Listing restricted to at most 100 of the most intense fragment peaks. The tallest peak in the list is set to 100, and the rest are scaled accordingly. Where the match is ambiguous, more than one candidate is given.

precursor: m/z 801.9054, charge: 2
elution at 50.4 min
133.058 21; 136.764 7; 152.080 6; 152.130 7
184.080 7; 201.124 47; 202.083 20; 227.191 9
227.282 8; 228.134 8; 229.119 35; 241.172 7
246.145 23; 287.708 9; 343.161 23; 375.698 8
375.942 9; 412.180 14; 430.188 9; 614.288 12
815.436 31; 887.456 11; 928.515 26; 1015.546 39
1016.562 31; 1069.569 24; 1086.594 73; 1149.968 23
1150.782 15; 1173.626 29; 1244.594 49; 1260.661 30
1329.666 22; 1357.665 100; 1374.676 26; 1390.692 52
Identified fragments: 246.15 (y2 +LN), 815.44 (y7), 928.52 (y8 +L), 1015.55 (y9 +S), 1086.59 (y10 +A), 1173.63 (y11 +S), 1260.66 (y12 +S), 1374.68 (y13 +N), 229.12 (b2 +DI), 343.16 (b3 +N), 430.19 (b4 +S), 1244.59 (b12), 1357.67 (b13 +L), 228.13 (y2-H2O), 1069.57 (y10-NH3), 412.18 (b4-H2O), 614.29 (b12-NH3++), 201.12 (a2), 202.08 (internal NS)
Rank 1: DINSSASLNREGLLN (99%)
Mods: none | Explained intensity: 71% | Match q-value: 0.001 | Protein match: Adhesion G protein-coupled receptor L3 (ADGRL3, Q9HAR2) | Position in protein: 1172-1186

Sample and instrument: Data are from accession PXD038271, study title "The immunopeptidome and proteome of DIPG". The sample comes from Homo sapiens. Conditions of this sample: strain: SU-DIPG35; material: cultured cells; health: diffuse intrinsic pontine glioma; medium: tumor stem medium; extract: HLA-A2 peptide pull-down (BB7.2); method: Q Exactive Plus, nanoLC-MS/MS DDA. These peptides were analyzed without prior protease digestion.